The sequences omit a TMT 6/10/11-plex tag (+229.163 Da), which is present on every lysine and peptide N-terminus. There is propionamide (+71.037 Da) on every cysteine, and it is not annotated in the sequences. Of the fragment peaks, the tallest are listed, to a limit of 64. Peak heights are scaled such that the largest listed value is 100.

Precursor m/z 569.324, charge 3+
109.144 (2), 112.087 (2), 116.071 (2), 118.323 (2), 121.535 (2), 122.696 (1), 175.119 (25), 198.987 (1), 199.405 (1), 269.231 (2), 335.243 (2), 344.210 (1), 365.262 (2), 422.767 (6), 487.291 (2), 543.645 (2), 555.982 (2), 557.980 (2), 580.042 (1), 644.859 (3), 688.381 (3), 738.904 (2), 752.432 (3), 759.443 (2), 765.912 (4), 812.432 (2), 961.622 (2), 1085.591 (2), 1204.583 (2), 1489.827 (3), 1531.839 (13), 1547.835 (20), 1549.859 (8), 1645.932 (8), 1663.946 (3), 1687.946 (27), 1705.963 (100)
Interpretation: AAKDEVSESRR (confidence 98%)
Mods: only the fixed ones; Monoisotopic mass: 1704.9524 Da; Neutral mass: 1704.950 Da; Stretches of unproven order: A1-K3, V6-E8
Peak identities:
immonium R-NH3	112.087
y(1)	175.119
b(3)++	365.262
b(4)++	422.767
b(5)++	487.291
b(8)++	644.859
b(9)++	688.381
b(10)	1531.839
p	1705.963

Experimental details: Sample species: Mus musculus. Experimental condition: material: brain myelin; mixed conditions: wild type and FA2H knockout at 6, 13 and 17 months. Enzymatic digestion was performed using trypsin. The instrument in this experiment was LTQ Orbitrap Velos. Fragment peaks have been charge-reduced to 1+ wherever their charge could be determined.